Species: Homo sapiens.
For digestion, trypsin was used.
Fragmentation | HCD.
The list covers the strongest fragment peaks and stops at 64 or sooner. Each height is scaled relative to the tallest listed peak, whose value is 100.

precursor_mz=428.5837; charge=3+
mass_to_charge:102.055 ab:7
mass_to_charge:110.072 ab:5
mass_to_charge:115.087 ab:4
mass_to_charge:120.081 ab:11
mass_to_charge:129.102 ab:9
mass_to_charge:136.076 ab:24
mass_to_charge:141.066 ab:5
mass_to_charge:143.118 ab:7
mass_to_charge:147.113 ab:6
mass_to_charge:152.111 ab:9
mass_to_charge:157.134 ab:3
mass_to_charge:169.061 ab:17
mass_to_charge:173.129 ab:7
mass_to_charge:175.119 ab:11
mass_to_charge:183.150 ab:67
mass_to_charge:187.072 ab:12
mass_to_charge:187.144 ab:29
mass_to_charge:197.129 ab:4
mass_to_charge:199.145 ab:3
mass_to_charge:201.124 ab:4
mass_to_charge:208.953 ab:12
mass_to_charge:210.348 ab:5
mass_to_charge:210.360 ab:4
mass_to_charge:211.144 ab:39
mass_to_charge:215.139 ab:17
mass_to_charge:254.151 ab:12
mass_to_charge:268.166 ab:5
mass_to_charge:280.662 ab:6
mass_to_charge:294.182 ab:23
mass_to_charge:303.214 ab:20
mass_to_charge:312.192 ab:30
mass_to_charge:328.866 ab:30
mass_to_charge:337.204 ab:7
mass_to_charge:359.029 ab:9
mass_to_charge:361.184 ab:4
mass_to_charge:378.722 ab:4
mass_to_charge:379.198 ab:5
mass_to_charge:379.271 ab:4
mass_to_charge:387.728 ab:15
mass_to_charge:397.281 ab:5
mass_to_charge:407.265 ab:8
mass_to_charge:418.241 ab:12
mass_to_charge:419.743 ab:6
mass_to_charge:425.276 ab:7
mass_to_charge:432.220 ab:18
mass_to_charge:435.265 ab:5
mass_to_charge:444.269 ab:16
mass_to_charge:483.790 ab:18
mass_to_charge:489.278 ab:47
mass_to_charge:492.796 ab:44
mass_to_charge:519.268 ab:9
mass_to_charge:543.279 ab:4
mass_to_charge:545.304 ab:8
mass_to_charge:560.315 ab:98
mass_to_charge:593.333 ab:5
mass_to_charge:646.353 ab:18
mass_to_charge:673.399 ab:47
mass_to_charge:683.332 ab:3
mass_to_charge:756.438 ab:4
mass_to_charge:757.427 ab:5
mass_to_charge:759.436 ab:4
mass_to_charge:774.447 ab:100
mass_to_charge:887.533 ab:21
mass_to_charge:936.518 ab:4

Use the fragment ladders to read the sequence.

The precursor, m/z 428.5837 with charge state 3+, has neutral mass 1282.729 Da.

y ladder, starting at 19.018 for water plus a proton, read from the C-terminus:
y1 147.113: +128.095 = K
y2 303.214: +156.101 = R
y3 418.241: +115.027 = D
y4 489.278: +71.037 = A
y5 560.315: +71.037 = A
y6 673.399: +113.084 = L/I
y7 774.447: +101.048 = T
y8 887.533: +113.086 = L/I
From the final y ion to the whole peptide (MH+): 396.20 = a gap, left open

The steps fix [396.20]LTLAADRK, where a mass stands for residues that they leave open. L is written for L/I.

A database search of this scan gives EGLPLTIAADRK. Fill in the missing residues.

Gap 396.20 -> EGLP (396.201)
The whole peptide comes to 1282.725 Da, against 1282.729 measured.

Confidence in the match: 99%
Fragment ions: y1 (147.11); y2 (303.21); y2++ (152.11); y3 (418.24); y4 (489.28); y5 (560.32); y5++ (280.66); y6 (673.40); y6++ (337.20); y7 (774.45); y7++ (387.73); y8 (887.53); y8++ (444.27); y9++ (492.80); y9+++ (328.87); b2 (187.07); y1-H2O (129.10); y7-H2O (756.44); y7-NH3 (757.43); y7-H2O++ (378.72); y8-H2O++ (435.27); y9-H2O++ (483.79); b2-H2O (169.06); b4-H2O (379.20); b6-H2O (593.33); a1 (102.06); int. LP-CO (183.15); int. LT-CO (187.14); int. LT-H2O (197.13); int. LP (211.14); int. LT (215.14); int. GLP (268.17); int. PLT-H2O (294.18); int. PLT (312.19); int. LPLT (425.28)